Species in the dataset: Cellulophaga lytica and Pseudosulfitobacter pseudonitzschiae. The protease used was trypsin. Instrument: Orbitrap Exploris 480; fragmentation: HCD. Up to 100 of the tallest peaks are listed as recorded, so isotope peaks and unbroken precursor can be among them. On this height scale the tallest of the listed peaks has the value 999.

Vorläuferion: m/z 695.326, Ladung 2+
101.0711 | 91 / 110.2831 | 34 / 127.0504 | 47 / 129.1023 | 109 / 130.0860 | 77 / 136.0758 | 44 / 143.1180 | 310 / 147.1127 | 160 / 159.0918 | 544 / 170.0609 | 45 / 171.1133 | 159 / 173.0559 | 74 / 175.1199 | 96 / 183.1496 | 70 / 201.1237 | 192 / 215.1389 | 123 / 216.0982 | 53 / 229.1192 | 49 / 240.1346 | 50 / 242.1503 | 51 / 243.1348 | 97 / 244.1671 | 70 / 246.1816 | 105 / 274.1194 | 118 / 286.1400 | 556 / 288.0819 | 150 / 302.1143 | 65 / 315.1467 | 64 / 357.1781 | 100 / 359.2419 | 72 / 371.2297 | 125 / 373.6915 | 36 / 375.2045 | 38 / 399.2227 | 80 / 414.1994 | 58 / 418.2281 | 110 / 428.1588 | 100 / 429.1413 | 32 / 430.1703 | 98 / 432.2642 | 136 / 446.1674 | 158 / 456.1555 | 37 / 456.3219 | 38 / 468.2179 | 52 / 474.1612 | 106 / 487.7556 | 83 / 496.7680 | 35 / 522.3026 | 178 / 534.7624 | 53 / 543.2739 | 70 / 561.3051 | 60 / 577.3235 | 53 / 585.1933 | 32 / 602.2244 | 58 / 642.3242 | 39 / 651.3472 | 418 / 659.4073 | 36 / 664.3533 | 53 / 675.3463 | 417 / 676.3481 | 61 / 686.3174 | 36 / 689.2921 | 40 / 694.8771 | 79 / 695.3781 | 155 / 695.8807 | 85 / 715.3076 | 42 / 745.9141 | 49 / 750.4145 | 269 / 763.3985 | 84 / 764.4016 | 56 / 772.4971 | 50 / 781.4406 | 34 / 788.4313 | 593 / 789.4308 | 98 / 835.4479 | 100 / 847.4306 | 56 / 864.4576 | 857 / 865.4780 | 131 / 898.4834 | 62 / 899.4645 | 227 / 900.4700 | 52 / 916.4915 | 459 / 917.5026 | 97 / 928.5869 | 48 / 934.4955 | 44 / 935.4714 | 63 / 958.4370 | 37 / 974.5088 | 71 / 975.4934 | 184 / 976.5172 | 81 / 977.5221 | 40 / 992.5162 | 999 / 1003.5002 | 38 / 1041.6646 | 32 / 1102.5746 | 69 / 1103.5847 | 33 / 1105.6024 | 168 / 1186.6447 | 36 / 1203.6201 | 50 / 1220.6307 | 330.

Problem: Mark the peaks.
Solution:
y1: 147.1127
y2: 246.1816
y3: 432.2642
y4: 561.3051
y5: 675.3463
y6: 788.4313
y7: 916.4915
y8: 1102.5746
b2: 173.0559
b3: 288.0819
b4: 474.1612
b5: 602.2244
b6: 715.3076
y1-18: 129.1023
y1-17: 130.0860
y7-18: 898.4834
y7-17: 899.4645
y8-17^2: 543.2739
b4-18: 456.1555
b5-17: 585.1933
a4: 446.1674
p-18^2: 686.3174
int. INE: 357.1781
int. DWQ: 430.1703
imm Q: 101.0711
imm W: 159.0918
y5 isotope: 676.3481
y6 isotope: 789.4308
y7-17 isotope: 900.4700
y7 isotope: 917.5026
y8 isotope: 1103.5847

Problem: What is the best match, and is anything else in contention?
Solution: GDDWQINEWVK
Posterior probability: 0.99
Looks chimeric with: GIDIQNVEYALR/2 at m/z 695.87, with b2 171.1133, y1 175.1199, b3 286.1400, y3 359.2419, b4 399.2227, y4 522.3026, y5 651.3472, y6 750.4145, y7 864.4576, y8 992.5162, y9 1105.6024, y10 1220.6307